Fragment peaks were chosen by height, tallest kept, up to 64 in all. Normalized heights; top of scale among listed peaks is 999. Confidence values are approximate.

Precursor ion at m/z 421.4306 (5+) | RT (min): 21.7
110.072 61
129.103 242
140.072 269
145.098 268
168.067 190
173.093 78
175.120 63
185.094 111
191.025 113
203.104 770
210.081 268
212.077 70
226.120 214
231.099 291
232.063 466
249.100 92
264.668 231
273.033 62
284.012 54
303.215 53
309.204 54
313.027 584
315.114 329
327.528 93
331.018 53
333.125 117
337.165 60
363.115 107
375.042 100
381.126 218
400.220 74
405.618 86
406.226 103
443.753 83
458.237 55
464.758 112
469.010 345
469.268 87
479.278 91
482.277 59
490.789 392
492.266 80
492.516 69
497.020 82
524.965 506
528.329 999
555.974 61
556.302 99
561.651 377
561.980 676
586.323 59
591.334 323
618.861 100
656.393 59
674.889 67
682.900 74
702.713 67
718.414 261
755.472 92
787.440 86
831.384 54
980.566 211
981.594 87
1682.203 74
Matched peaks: 175.120 y1+; 303.215 y2+; 528.329 y4+; 264.668 y4++; 656.393 y5+; 980.566 y8+; 490.789 y8++; 327.528 y8+++; 618.861 y11++; 682.900 y12++; 718.414 y13++; 479.278 y13+++; 524.965 y14+++; 591.334 y16+++; 231.099 b2+; 482.277 y8-NH3++; 203.104 a2+; 337.165 internal-AQH; 110.072 Imm-H
Proposed sequence: TETAQHAQGAKPQVQPQKR - very strong, 99%
Modifications: none
Precursor error: +8.8 ppm
Share of listed intensity explained: 40%
Backbone bonds with an ion: 11 of 18
From protein: Ferrochelatase, mitochondrial (FECH, P22830)
Position in protein: 47-65
Taxon: Homo sapiens
Measured neutral mass: 2102.117 Da

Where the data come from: The origin of the sample is Homo sapiens. Fragmentation: HCD.